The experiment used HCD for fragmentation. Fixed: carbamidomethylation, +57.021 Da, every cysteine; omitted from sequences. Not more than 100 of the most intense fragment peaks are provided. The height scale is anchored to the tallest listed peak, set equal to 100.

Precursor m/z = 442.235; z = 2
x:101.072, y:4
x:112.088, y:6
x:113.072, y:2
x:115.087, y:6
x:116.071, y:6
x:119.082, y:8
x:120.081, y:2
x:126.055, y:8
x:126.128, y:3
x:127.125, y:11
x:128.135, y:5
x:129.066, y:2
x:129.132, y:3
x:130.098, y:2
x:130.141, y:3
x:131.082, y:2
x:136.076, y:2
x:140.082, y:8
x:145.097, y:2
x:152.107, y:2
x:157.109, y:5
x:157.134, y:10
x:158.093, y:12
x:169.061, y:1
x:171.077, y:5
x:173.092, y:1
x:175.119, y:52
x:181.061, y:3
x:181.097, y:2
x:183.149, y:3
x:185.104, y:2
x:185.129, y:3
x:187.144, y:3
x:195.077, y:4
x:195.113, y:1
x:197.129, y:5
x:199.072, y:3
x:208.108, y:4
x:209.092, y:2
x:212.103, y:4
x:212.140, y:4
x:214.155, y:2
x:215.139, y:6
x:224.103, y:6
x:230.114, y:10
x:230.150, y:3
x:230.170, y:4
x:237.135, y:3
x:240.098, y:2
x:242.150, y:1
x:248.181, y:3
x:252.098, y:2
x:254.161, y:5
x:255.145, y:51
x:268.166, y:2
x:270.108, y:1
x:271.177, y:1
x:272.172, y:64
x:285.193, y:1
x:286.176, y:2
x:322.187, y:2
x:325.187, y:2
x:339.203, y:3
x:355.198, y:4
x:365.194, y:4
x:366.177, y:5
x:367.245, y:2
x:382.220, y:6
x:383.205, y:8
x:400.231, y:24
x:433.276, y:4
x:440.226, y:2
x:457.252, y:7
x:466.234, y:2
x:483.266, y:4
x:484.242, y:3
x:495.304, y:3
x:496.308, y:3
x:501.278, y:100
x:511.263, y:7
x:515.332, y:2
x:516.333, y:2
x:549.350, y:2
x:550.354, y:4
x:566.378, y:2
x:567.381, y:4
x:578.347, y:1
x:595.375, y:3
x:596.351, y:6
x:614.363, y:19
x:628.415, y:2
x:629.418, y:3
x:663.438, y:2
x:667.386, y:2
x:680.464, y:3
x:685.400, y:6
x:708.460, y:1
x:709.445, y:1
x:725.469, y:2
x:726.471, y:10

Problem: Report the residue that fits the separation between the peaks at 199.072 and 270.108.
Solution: Difference 71.036, in line with alanine (A) (residue mass 71.037).

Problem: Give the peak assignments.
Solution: y1 at 175.119, y2 at 272.172, y3 at 400.231, y4 at 501.278, y5 at 614.363, y6 at 685.400, b2 at 199.072, b3 at 270.108, b5 at 484.242, y1-H2O at 157.109, y1-NH3 at 158.093, y2-H2O at 254.161, y2-NH3 at 255.145, y3-H2O at 382.220, y3-NH3 at 383.205, y4-H2O at 483.266, y5-H2O at 596.351, y6-H2O at 667.386, b2-H2O at 181.061, b3-H2O at 252.098, b5-H2O at 466.234, a2 at 171.077, int. AL-CO at 157.134, int. AL at 185.129, int. LT-CO at 187.144, int. LT-H2O at 197.129, int. TQ-H2O at 212.103, int. LT at 215.139, int. TQ at 230.114, int. ALT-H2O at 268.166, int. ALT at 286.176, imm. Q at 101.072, imm. R-NH3 at 112.088

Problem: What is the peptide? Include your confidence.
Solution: [-17.0265]-QSALTQPR
Estimated confidence: 0.99
Alternative assignments: none

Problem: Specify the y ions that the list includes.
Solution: y1, y2, y3, y4, y5 and y6.